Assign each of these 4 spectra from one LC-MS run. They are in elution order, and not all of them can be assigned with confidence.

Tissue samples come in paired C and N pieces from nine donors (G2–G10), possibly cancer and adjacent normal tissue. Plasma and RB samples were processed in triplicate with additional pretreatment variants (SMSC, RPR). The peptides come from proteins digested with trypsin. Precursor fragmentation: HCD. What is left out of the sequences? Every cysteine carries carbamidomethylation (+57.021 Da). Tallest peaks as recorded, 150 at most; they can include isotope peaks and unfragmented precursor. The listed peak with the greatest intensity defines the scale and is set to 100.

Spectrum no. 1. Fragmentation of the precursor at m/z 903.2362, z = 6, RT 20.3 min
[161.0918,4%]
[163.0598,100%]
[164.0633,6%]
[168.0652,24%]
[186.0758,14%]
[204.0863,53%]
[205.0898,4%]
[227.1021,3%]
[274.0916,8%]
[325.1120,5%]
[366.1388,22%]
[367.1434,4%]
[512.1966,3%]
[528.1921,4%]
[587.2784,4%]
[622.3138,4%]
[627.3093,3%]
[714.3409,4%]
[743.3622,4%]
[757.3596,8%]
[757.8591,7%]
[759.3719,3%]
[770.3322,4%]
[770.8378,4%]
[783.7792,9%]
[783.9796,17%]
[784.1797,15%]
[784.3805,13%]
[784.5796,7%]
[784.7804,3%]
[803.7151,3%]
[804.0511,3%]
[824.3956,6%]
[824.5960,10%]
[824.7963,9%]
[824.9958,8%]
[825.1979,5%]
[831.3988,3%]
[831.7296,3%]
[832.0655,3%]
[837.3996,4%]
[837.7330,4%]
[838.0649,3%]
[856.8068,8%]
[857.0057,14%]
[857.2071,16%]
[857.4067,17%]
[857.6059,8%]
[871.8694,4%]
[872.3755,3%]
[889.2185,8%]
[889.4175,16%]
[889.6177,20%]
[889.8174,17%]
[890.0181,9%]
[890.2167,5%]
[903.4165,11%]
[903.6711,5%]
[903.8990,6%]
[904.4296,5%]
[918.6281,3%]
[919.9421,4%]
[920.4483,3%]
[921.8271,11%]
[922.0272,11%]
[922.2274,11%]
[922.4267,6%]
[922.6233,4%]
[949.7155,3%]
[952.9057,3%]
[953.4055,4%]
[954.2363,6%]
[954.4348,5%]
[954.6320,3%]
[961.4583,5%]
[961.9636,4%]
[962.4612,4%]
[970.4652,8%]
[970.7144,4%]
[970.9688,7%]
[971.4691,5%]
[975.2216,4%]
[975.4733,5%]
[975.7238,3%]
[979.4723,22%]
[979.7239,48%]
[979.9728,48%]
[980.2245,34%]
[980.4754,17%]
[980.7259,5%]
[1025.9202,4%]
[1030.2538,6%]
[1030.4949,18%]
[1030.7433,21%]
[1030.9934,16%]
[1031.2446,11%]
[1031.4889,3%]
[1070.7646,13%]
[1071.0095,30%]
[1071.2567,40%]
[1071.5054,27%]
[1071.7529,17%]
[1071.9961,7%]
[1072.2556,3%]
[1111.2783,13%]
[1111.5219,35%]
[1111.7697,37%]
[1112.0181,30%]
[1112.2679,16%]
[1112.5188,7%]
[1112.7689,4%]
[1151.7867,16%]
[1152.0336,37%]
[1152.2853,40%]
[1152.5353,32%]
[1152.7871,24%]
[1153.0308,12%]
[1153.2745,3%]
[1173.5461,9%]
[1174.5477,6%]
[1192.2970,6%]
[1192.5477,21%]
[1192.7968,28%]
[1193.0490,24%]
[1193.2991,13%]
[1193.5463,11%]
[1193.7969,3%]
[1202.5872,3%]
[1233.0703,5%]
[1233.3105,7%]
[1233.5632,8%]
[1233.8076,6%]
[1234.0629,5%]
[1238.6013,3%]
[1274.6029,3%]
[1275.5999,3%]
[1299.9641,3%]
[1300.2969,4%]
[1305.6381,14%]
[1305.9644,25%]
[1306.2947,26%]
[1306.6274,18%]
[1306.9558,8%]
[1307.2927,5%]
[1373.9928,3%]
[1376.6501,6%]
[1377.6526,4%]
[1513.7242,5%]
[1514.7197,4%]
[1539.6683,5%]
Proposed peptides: no peptide assigned

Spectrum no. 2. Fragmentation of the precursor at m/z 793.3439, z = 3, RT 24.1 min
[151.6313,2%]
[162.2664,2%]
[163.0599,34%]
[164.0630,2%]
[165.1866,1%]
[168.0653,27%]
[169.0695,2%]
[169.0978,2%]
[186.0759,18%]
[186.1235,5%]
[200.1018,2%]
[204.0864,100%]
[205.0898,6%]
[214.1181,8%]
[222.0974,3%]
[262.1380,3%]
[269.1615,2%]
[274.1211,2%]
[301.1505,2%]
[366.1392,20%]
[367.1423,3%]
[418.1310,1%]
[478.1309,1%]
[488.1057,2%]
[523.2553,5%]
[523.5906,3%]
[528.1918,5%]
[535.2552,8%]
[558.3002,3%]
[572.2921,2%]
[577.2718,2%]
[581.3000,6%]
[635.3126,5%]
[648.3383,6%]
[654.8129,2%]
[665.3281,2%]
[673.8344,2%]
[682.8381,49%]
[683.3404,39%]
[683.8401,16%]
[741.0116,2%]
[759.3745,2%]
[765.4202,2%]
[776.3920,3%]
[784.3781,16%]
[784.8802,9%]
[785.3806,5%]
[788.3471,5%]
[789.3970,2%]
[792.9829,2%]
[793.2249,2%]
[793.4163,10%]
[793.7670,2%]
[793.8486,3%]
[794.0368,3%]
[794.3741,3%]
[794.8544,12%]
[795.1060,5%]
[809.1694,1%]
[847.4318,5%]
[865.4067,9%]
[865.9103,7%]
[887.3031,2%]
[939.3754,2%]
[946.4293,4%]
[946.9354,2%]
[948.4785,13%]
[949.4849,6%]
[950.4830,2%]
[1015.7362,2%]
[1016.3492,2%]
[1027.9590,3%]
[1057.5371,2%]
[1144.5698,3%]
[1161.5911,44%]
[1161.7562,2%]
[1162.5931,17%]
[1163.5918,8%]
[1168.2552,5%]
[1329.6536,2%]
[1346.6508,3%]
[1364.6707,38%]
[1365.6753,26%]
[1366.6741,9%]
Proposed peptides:
#1 N[Glycan:HexNAc2Hex5]VTAQICIDK | 90%
Modified residues: an N-glycan of composition HexNAc2Hex5 on N1
Explained intensity: 79%
Residues whose order the peaks leave open: N1-V2, C7-I8, D9-K10
Annotated peaks:
168.0653 oxonium HexNAc-2H2O
169.0695 oxonium HexNAc-2H2O 13C
186.0759 oxonium HexNAc-H2O
186.1235 a2
200.1018 AQ internal
204.0864 oxonium HexNAc
205.0898 oxonium HexNAc 13C
214.1181 b2
262.1380 y2
274.1211 IC internal
301.1505 TAQ internal
366.1392 oxonium HexHexNAc
367.1423 oxonium HexHexNAc 13C
523.2553 Y2+++
523.5906 Y2+++ 13C
528.1918 oxonium Hex2HexNAc
535.2552 y4
577.2718 Y3+++
581.3000 Y0++
648.3383 y5
682.8381 Y1++
683.3404 Y1++ 13C
683.8401 Y1++ 13C2
759.3745 y6-NH3
776.3920 y6
784.3781 Y2++
784.8802 Y2++ 13C
785.3806 Y2++ 13C2
847.4318 y7
865.4067 Y3++
865.9103 Y3++ 13C
946.4293 Y4++
946.9354 Y4++ 13C
948.4785 y8
949.4849 y8 13C
950.4830 y8 13C2
1161.5911 Y0
1162.5931 Y0 13C
1163.5918 Y0 13C2
1364.6707 Y1
1365.6753 Y1 13C
1366.6741 Y1 13C2

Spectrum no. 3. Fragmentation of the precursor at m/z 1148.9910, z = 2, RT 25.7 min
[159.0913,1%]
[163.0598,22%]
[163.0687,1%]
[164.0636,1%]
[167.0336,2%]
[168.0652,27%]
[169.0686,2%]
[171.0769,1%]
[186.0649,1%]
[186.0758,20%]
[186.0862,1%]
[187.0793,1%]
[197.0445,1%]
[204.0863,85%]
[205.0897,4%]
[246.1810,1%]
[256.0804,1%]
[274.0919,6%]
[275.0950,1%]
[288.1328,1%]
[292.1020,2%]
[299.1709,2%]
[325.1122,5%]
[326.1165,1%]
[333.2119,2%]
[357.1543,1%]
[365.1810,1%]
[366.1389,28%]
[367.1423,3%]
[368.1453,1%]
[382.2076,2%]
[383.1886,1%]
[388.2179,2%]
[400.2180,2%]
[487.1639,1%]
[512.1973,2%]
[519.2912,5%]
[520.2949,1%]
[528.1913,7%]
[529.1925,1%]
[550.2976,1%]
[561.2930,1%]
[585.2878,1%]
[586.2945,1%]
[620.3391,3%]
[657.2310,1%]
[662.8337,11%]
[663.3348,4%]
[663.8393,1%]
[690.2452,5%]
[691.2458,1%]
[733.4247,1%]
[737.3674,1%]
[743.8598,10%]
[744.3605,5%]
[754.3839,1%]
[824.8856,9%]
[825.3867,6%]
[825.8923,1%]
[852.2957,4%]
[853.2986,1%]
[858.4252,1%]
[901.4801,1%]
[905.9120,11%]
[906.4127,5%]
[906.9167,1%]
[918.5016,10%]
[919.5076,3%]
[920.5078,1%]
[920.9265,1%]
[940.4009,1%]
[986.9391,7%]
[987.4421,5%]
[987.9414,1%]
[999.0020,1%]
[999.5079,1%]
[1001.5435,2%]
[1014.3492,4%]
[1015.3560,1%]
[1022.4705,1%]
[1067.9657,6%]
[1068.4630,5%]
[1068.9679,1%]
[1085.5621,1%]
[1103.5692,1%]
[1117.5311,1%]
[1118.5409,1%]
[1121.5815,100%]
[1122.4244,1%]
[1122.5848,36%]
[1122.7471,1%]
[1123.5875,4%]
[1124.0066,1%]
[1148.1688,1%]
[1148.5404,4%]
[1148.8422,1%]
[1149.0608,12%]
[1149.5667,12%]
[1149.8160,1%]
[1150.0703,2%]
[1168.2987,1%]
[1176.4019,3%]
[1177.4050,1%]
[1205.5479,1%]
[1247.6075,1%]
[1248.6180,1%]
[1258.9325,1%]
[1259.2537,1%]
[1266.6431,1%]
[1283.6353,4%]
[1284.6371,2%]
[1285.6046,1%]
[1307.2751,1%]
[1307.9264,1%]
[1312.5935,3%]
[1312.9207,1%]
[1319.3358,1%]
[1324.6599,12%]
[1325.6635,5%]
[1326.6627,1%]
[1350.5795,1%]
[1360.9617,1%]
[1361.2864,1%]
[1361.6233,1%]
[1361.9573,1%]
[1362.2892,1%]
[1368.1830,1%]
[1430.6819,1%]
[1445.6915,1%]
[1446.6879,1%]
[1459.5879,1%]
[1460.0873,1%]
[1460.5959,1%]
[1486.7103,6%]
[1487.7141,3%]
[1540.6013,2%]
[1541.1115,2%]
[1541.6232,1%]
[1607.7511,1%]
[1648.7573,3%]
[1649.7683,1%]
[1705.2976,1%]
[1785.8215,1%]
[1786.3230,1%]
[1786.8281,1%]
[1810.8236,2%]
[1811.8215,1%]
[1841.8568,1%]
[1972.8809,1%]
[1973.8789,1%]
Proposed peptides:
#1 ANLTWSVK plus an N-glycan near 1378 Da; its composition is open | 90%
Annotated peaks:
159.0913 imm(W)
168.0652 oxonium HexNAc-2H2O
169.0686 oxonium HexNAc-2H2O 13C
186.0758 oxonium HexNAc-H2O
187.0793 oxonium HexNAc-H2O 13C
204.0863 oxonium HexNAc
205.0897 oxonium HexNAc 13C
288.1328 TW internal
299.1709 b3
333.2119 y3
366.1389 oxonium HexHexNAc
367.1423 oxonium HexHexNAc 13C
368.1453 oxonium HexHexNAc 13C2
382.2076 b4-H2O
400.2180 b4
519.2912 y4
520.2949 y4 13C
528.1913 oxonium Hex2HexNAc
529.1925 oxonium Hex2HexNAc 13C
561.2930 Y1++
620.3391 y5
662.8337 Y2++
663.3348 Y2++ 13C
663.8393 Y2++ 13C2
733.4247 y6
743.8598 Y3++
744.3605 Y3++ 13C
824.8856 Y4++
825.3867 Y4++ 13C
825.8923 Y4++ 13C2
905.9120 Y5++
906.4127 Y5++ 13C
906.9167 Y5++ 13C2
918.5016 Y0
919.5076 Y0 13C
920.5078 Y0 13C2
1121.5815 Y1
1122.5848 Y1 13C
1123.5875 Y1 13C2
1324.6599 Y2
1325.6635 Y2 13C
1326.6627 Y2 13C2
1486.7103 Y3
1487.7141 Y3 13C
1648.7573 Y4
1649.7683 Y4 13C
1810.8236 Y5
1811.8215 Y5 13C

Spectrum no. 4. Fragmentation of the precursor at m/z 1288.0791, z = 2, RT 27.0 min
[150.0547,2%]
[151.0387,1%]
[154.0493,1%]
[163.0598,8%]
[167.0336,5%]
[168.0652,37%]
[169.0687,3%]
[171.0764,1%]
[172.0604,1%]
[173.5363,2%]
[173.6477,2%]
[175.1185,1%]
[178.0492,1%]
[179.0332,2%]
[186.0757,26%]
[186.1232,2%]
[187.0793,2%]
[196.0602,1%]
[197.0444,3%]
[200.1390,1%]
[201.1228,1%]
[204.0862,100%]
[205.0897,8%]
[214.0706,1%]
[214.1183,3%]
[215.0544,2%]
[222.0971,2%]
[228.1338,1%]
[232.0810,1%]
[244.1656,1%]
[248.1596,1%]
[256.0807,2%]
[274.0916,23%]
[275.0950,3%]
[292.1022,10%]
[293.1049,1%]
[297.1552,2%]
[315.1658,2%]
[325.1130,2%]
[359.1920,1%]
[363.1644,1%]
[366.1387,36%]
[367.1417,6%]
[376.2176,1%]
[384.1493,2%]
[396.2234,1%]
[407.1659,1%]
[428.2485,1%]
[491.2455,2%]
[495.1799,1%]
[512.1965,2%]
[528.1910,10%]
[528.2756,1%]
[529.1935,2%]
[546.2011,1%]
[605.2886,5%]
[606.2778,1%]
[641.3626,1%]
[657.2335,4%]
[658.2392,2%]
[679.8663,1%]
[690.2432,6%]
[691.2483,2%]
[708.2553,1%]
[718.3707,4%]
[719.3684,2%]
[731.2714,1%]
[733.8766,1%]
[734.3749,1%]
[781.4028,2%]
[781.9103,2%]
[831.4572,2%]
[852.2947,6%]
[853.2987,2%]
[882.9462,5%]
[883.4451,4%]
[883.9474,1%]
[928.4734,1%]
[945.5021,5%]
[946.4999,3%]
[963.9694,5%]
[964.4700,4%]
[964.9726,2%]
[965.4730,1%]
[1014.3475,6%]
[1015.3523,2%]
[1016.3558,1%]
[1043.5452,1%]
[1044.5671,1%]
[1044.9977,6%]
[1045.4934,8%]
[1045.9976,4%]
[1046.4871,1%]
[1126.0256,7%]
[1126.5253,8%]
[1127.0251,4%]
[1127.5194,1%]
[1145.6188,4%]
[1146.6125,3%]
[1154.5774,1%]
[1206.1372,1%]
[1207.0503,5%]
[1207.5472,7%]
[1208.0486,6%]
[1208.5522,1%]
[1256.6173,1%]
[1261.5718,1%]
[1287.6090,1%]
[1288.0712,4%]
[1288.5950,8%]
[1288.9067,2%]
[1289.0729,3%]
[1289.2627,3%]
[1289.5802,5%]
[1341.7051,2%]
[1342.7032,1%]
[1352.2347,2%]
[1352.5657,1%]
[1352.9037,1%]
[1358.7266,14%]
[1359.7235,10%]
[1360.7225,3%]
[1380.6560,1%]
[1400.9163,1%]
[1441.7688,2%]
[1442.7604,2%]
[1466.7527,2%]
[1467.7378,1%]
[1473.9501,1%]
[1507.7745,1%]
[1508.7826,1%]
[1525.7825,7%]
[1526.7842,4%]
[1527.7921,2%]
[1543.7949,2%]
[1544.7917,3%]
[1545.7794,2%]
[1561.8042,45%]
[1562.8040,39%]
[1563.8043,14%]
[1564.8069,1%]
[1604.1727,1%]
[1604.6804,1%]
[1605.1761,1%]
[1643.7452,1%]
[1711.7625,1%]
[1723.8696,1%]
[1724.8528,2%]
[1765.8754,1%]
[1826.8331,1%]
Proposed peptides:
#1 NVTVNILNDQTK, glycosylated (about 1216 Da of glycan, composition uncertain) | 90%
Annotated peaks:
168.0652 oxonium HexNAc-2H2O
169.0687 oxonium HexNAc-2H2O 13C
186.0757 oxonium HexNAc-H2O
186.1232 a2
187.0793 oxonium HexNAc-H2O 13C
200.1390 NI-CO internal
201.1228 VT internal
204.0862 oxonium HexNAc
205.0897 oxonium HexNAc 13C
214.1183 b2
228.1338 NI internal
297.1552 b3-H2O
315.1658 b3
359.1920 y3-NH3
366.1387 oxonium HexHexNAc
367.1417 oxonium HexHexNAc 13C
396.2234 b4-H2O
428.2485 TVNI internal
491.2455 y4
528.1910 oxonium Hex2HexNAc
529.1935 oxonium Hex2HexNAc 13C
605.2886 y5
641.3626 b6
718.3707 y6
719.3684 y6 13C
781.4028 Y1++
781.9103 Y1++ 13C
831.4572 y7
882.9462 Y2++
883.4451 Y2++ 13C
883.9474 Y2++ 13C2
945.5021 y8
946.4999 y8 13C
963.9694 Y3++
964.4700 Y3++ 13C
964.9726 Y3++ 13C2
965.4730 Y3++ 13C3
1044.5671 y9
1044.9977 Y4++
1045.4934 Y4++ 13C
1045.9976 Y4++ 13C2
1126.0256 Y5++
1126.5253 Y5++ 13C
1127.0251 Y5++ 13C2
1127.5194 Y5++ 13C3
1145.6188 y10
1146.6125 y10 13C
1288.0712 precursor++
1358.7266 Y0
1359.7235 Y0 13C
1360.7225 Y0 13C2
1561.8042 Y1
1562.8040 Y1 13C
1563.8043 Y1 13C2
1564.8069 Y1 13C3